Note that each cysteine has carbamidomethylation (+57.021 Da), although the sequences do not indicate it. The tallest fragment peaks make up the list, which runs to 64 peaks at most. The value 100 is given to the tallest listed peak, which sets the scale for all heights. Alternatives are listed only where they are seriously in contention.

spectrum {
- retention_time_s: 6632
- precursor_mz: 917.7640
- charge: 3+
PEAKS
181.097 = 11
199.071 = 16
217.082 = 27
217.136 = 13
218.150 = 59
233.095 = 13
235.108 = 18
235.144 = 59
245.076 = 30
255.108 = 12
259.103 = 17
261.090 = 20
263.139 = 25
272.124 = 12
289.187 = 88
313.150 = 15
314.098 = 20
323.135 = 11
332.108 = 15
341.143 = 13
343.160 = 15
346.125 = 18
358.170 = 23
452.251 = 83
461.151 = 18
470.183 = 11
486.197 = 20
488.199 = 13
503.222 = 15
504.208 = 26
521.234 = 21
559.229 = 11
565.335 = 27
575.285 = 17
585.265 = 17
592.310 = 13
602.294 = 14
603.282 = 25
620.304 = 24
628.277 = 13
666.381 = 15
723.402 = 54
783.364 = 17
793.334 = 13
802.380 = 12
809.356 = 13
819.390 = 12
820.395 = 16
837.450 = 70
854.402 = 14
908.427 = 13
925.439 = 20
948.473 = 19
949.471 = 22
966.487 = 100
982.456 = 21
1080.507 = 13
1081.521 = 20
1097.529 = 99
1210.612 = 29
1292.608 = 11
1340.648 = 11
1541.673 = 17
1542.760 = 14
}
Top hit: YVSNGVYAAGVDTDELMENGTLYAAK
Conf.: confident
Formula: C120H183N29O43S; Calculated monoisotopic mass: 2750.2745 Da; Error: -1.6 ppm; Backbone bonds with an ion: 18 of 25; Source protein: Twin-arginine translocation pathway signal sequence domain protein (SPO1860, Q5LSA8); Location: 356-381; Order not shown by the fragments: Y1-V2, S3-G5, D12-E15, A25-K26
Identified fragments: y9 = 966.487, y10 = 1097.529, y3 = 289.187, y4 = 452.251, y8 = 837.450, y2 = 218.150, a2 = 235.144, y7 = 723.402, int(DE) = 245.076, y11 = 1210.612, y5 = 565.335, int(DT) = 217.082, b5-NH3 = 504.208, b2 = 263.139, b6-NH3 = 603.282, b6 = 620.304, int(VSNG) = 358.170, y9-H2O iso1 = 949.471, b5 = 521.234, b10 = 982.456, b11 = 1081.521, int(ME) = 261.090, int(DTD-H2O) = 314.098, b9 = 925.439, y9-H2O = 948.473, int(DTDE) = 461.151, int(TDE) = 346.125, int(YA) = 235.108, int(SNG) = 259.103, b7 = 783.364, b15 = 1541.673, int(DT-H2O) = 199.071, int(DTD) = 332.108, b5-H2O = 503.222, int(AGVD) = 343.160, y6 = 666.381, b8 = 854.402, b6-H2O = 602.294, int(ME-CO) = 233.095, y10-NH3 = 1080.507, a6 = 592.310, int(GVD) = 272.124

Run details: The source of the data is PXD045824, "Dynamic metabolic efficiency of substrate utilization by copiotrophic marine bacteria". The study covers Alteromonas macleodii and Ruegeria pomeroyi DSS-3. Conditions of this sample: strain: DSS-3; material: cells; medium: acetate. Protein cleavage by trypsin. Spectrometer: Orbitrap Fusion.